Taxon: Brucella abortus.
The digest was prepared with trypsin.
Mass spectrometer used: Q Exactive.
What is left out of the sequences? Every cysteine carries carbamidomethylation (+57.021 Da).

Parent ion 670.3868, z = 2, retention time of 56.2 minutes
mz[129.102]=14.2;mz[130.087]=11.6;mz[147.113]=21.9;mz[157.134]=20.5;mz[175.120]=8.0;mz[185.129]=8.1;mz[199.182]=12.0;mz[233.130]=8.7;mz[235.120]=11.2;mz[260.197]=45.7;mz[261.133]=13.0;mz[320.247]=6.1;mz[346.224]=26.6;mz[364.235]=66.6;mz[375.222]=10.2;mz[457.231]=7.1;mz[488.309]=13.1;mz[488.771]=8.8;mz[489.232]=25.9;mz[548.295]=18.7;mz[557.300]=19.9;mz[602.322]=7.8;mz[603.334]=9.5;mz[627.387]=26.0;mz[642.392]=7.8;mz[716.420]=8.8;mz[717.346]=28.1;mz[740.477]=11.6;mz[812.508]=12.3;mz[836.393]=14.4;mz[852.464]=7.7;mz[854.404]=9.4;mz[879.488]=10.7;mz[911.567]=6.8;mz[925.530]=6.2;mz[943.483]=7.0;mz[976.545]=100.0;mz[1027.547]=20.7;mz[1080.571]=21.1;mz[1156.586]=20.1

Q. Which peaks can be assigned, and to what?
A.
y8	976.545
b3	364.235
y2	260.197
int. PYLDID	717.346
b3-H2O	346.224
int. PYLD	489.232
y1	147.113
b9	1080.571
y9²⁺	557.300
y9-H2O²⁺	548.295
y1-H2O	129.102
y4	488.309
a2	199.182
y1-NH3	130.087
int. HP	235.120
y7	879.488
y3	375.222
y5	603.334
y8²⁺	488.771
y6	716.420
int. PYLDI	602.322
b7	852.464
int. LDID	457.231

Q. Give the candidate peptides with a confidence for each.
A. LIHPYLDIDLK (prob. 99%)

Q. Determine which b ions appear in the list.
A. b3, b7 and b9.

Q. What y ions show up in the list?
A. y1, y2, y3, y4, y5, y6, y7, y8 and y9.

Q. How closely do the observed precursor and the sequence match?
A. By calculation the m/z is 670.3846, which means an error of +3.2 ppm.

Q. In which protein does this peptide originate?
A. Isocitrate dehydrogenase [NADP] (BruAb1_1204, Q57CU2), residues 30 to 40.